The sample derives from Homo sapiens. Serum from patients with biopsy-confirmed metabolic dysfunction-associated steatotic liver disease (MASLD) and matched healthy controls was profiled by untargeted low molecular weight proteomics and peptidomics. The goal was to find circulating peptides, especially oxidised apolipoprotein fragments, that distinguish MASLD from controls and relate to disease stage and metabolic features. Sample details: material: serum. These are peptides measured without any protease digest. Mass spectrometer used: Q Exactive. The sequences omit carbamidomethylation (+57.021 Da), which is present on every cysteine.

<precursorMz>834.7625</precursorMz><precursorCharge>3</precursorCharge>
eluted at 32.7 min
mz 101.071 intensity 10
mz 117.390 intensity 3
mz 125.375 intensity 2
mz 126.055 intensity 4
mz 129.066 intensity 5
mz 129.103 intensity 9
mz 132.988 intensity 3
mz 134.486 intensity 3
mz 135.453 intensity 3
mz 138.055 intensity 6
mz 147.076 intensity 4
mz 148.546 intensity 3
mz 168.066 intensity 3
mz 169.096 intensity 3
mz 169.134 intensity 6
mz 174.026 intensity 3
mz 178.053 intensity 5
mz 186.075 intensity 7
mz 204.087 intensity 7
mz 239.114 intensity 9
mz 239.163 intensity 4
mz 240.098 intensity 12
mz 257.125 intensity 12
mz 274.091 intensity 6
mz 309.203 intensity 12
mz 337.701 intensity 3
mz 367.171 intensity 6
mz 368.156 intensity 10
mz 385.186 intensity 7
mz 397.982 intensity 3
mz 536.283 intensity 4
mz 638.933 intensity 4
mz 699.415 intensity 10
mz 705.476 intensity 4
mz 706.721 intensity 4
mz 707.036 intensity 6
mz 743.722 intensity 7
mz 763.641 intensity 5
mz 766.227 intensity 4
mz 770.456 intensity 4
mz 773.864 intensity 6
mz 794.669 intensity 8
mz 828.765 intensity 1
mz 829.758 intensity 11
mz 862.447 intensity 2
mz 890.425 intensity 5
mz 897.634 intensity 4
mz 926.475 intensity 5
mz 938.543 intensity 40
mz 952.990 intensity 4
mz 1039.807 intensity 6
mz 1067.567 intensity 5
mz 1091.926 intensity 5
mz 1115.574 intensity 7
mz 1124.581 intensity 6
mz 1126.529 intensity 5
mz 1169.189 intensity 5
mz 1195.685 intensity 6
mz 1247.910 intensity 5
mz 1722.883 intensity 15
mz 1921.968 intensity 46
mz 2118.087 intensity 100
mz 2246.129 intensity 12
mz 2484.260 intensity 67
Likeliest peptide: QQQPVAQSYGGYKEPAAPVSIQR
Confidence: 90%
Modifications: none
Chemical formula: C110H172N32O35
Intensity explained: 54%
Backbone bonds with an ion: 9 of 22
Organism: Homo sapiens
Observed mass: 2501.266 Da
Peaks accounted for: 699.415 y_6; 770.456 y_7; 938.543 y_9; 1067.567 y_10; 1195.685 y_11; 1722.883 y_16; 1921.968 y_18; 2118.087 y_20; 2246.129 y_21; 257.125 b_2; 385.186 b_3; 952.990 y_18-NH3^2; 239.114 b_2-H2O; 240.098 b_2-NH3; 367.171 b_3-H2O; 368.156 b_3-NH3; 1126.529 b_11-H2O; 773.864 b_14-H2O^2; 101.071 a_1; 828.765 precursor-H2O^3; 169.096 internal-PA